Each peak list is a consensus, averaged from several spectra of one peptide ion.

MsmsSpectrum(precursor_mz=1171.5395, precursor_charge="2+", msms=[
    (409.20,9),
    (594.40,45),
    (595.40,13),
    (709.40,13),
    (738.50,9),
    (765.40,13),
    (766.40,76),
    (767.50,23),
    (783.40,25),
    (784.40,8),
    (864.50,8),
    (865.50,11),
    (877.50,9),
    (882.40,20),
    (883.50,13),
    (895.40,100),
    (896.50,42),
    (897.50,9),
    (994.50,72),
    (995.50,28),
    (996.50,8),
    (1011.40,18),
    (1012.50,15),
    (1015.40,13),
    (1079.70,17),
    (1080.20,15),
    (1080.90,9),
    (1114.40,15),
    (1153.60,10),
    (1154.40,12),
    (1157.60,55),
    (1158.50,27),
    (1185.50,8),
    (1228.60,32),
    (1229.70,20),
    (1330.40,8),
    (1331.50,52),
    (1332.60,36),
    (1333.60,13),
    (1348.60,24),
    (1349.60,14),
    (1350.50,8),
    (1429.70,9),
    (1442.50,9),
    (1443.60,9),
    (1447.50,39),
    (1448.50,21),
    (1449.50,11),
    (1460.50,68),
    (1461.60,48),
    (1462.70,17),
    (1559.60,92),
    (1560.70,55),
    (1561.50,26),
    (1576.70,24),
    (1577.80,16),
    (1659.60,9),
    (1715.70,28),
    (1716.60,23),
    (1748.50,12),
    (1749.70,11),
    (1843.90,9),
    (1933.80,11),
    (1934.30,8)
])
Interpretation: ALQGEQGVVECAYVEGDGQYAR
Confidence: secure
Modifications: none | Formula: C99H152N28O36S | Explained intensity: 87% | Bonds covered: 15 of 21 | From protein: Malate dehydrogenase (mdh, P61889) | Location: 241-262 | Organism: Escherichia coli | Stretches of unproven order: A1-L2, G4-E5, G7-V8, G18-Q19, Y20-R22
Explained peaks:
* 409.20 = y3
* 594.40 = y5
* 595.40 = y5 iso1
* 709.40 = y6
* 765.40 = b8-H2O
* 766.40 = y7
* 767.50 = y7 iso1
* 783.40 = b8
* 784.40 = b8 iso1
* 864.50 = b9-H2O
* 865.50 = b9-NH3
* 877.50 = y8-H2O
* 882.40 = b9
* 883.50 = b9 iso1
* 895.40 = y8
* 896.50 = y8 iso1
* 994.50 = y9
* 995.50 = y9 iso1
* 1011.40 = b10
* 1015.40 = y19²⁺
* 1079.70 = y20²⁺
* 1114.40 = b11
* 1157.60 = y10
* 1158.50 = y10 iso1
* 1185.50 = b12
* 1228.60 = y11
* 1229.70 = y11 iso1
* 1330.40 = b13-H2O
* 1331.50 = y12
* 1332.60 = y12 iso1
* 1348.60 = b13
* 1349.60 = b13 iso1
* 1429.70 = b14-H2O
* 1442.50 = y13-H2O
* 1443.60 = y13-H2O iso1
* 1447.50 = b14
* 1448.50 = b14 iso1
* 1460.50 = y13
* 1461.60 = y13 iso1
* 1559.60 = y14
* 1560.70 = y14 iso1
* 1576.70 = b15
* 1577.80 = b15 iso1
* 1715.70 = y16
* 1716.60 = y16 iso1
* 1843.90 = y17
* 1933.80 = b19

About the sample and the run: Sample source (organism): Escherichia coli. Fragmentation was carried out by CID. Fragment tolerance: 0.5 m/z.